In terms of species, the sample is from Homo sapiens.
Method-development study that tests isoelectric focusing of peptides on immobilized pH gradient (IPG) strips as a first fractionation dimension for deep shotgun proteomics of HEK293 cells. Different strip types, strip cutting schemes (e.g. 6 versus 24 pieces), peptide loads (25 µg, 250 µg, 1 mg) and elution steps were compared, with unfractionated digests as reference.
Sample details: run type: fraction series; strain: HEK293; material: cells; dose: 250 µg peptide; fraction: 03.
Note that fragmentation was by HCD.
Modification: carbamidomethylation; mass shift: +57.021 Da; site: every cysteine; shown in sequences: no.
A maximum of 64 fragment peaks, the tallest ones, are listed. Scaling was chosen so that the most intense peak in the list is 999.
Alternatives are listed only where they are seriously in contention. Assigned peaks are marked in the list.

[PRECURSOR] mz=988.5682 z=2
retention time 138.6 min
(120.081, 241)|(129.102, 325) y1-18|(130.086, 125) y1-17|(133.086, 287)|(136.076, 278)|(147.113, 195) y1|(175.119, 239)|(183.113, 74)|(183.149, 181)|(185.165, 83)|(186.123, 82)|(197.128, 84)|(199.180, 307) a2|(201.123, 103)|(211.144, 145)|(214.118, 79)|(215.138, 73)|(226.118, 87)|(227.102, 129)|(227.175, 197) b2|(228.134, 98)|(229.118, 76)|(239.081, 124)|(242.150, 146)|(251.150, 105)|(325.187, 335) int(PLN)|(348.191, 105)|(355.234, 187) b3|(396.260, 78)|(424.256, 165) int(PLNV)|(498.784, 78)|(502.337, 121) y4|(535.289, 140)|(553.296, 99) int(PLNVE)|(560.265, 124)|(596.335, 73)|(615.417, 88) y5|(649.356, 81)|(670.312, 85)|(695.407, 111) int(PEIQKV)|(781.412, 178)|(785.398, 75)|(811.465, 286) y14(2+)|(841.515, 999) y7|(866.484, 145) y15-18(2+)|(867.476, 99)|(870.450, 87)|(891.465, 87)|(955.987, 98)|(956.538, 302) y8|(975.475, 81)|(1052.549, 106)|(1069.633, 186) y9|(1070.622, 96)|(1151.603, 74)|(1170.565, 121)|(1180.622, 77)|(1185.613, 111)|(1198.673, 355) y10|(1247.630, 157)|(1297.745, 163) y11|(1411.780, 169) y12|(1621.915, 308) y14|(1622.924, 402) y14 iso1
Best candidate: LLQPLNVEIDPEIQKVK
Match confidence: 99%
Close rivals: none in contention
Chemical formula: C90H154N22O27
Mass error: -6.8 ppm
Share of listed intensity explained: 53%
Cleavages seen: 11 of 16
Source protein: Keratin, type II cytoskeletal 1 (KRT1, P04264)
Location: 161-177
Residues the ladder does not order: P4-L5, P11-E12, Q14-V16